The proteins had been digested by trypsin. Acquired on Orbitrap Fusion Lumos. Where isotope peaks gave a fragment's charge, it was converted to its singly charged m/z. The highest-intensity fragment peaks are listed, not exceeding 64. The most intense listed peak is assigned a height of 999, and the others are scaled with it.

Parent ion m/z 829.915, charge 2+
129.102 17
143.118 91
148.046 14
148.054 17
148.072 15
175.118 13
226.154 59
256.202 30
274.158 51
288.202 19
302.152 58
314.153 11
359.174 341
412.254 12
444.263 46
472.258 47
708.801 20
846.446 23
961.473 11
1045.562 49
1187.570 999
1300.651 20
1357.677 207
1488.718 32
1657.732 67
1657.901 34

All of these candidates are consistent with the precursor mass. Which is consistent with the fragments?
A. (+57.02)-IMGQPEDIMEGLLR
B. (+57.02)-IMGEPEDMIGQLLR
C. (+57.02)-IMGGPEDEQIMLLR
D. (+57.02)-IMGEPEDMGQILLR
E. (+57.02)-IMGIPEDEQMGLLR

E = (+57.02)-IMGIPEDEQMGLLR.

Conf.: good
Interpreted peaks: y10 = 1187.570, b3 = 359.174, y12 = 1357.677, a1 = 143.118, b2 = 302.152, a2 = 274.158, b4 = 472.258, a4 = 444.263, y13 = 1488.718, y7 = 846.446, y11 = 1300.651, y2 = 288.202, y1 = 175.118, y8 = 961.473